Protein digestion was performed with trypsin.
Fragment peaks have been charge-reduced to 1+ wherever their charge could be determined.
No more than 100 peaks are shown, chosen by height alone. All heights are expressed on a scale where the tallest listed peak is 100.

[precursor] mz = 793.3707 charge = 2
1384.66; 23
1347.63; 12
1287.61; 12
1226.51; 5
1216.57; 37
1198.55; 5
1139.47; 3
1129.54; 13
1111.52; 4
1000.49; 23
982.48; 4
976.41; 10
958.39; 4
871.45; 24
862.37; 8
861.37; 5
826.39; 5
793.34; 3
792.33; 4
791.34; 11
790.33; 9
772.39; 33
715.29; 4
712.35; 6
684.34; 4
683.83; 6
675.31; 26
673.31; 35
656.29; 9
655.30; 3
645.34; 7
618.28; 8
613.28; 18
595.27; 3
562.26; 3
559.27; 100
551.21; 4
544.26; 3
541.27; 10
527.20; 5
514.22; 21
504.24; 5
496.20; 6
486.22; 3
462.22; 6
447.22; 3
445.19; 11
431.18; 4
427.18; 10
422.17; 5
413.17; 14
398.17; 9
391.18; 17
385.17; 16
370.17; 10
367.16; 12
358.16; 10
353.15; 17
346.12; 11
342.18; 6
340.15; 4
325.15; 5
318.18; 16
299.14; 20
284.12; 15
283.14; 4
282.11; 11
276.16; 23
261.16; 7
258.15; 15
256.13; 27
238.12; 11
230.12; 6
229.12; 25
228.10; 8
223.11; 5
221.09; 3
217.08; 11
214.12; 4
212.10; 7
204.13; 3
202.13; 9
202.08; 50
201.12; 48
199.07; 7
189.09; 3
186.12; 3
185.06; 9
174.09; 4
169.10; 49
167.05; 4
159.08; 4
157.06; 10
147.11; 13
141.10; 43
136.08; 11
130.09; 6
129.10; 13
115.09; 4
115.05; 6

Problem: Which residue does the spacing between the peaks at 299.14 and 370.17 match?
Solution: The step is 71.03; alanine (A) has residue mass 71.04 and matches it.

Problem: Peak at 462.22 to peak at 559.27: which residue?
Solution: It works out to 97.05, which fits proline (P) (residue mass 97.05).

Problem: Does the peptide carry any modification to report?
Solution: The answer is no.

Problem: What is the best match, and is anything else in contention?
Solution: SNPASEEVVNPADEK
Confidence: almost certain

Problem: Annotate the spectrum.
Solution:
mz,ion
147.11,y1
276.16,y2
391.18,y3
462.22,y4
559.27,y5
673.31,y6
772.39,y7
871.45,y8
1000.49,y9
1129.54,y10
1216.57,y11
1287.61,y12
1384.66,y13
202.08,b2
299.14,b3
370.17,b4
715.29,b7
129.10,y1-18
130.09,y1-17
258.15,y2-18
445.19,y4-17
541.27,y5-18
655.30,y6-18
656.29,y6-17
982.48,y9-18
1111.52,y10-18
1198.55,y11-18
683.83,y13-18^2
185.06,b2-17
282.11,b3-17
353.15,b4-17
174.09,a2
342.18,a4
141.10,internal-PA-28
159.08,internal-AS
169.10,internal-PA
186.12,internal-VN-28
189.09,internal-SE-28
199.07,internal-SE-18
201.12,internal-EV-28
212.10,internal-NP
214.12,internal-VN
217.08,internal-SE
229.12,internal-EV
238.12,internal-PAS-18
256.13,internal-PAS
283.14,internal-NPA
284.12,internal-PAD
340.15,internal-EEV-18
346.12,internal-SEE
358.16,internal-EEV
385.17,internal-PASE
398.17,internal-NPAD
413.17,internal-PADE
514.22,internal-PASEE
613.28,internal-PASEEV
202.13,internal-EV-28 iso1
230.12,internal-EV iso1
684.34,y13-18^2 iso1